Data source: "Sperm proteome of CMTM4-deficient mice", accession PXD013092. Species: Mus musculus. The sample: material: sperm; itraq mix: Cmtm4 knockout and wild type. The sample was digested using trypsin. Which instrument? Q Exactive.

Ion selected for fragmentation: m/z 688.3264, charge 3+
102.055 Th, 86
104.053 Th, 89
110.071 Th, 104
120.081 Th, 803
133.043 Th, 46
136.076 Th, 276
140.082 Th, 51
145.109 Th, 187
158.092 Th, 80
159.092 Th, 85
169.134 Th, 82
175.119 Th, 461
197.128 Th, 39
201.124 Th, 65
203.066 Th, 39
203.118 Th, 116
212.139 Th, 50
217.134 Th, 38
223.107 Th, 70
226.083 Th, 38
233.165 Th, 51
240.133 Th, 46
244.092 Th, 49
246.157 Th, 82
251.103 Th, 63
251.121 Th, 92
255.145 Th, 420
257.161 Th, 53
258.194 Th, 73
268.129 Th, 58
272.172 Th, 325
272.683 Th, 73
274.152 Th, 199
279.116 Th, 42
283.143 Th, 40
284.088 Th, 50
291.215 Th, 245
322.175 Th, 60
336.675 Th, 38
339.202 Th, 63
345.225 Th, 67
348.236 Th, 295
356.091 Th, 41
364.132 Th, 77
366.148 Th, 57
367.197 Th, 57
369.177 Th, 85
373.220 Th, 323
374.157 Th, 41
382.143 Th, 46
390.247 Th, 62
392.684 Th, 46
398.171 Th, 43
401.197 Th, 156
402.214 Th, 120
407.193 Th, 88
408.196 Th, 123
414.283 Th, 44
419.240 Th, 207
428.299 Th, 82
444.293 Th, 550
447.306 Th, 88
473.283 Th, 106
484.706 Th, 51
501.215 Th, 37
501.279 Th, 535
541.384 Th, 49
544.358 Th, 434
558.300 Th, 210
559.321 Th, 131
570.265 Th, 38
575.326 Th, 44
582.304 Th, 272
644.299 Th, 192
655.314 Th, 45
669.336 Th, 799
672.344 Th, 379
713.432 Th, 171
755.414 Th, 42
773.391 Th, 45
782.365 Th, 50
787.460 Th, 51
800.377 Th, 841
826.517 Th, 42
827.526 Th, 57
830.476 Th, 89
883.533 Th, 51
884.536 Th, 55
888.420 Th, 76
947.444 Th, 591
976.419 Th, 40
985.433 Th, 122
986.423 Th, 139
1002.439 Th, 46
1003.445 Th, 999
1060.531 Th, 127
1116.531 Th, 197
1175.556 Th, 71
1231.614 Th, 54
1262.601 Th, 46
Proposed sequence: (itraq4)-EVQGNESDLFMSYFPR 0.99
Modifications: an iTRAQ 4-plex tag on the N-terminus
Precursor mass error: -0.7 ppm
Explained intensity: 67%
Bonds covered: 14 of 15
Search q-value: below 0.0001
Protein's organism: Mus musculus
Precursor neutral mass: 2061.957 Da
Order taken from the database: E6-S7
Fragment annotation: b8 at 1003.445; y6 at 800.377; imm F at 120.081; y5 at 669.336; y7 at 947.444; b3 at 501.279; y1 at 175.119; y2-NH3 at 255.145; b5 at 672.344; y2 at 272.172; b2 at 373.220; imm Y at 136.076; y4 at 582.304; b4 at 558.300; y3 at 419.240; b1 at 274.152; b9 at 1116.531; cleaved tag at 145.109; b8-NH3 at 986.423; y8 at 1060.531; b8-H2O at 985.433; y3-NH3 at 402.214; a3 at 473.283; internal FM-CO at 251.121; imm M at 104.053; imm E at 102.055; a1 at 246.157; y1-NH3 at 158.092; internal MSY-H2O at 364.132; b7 at 888.420; y9 at 1175.556; internal SY-CO at 223.107; a2 at 345.225; internal SY at 251.103; internal FMS at 366.148; y6-H2O at 782.365; internal NE at 244.092; internal MSY at 382.143; b5-NH3 at 655.314; internal SYF at 398.171; internal FM at 279.116; y4-NH3++ at 283.143; internal SD at 203.066; internal NE-H2O at 226.083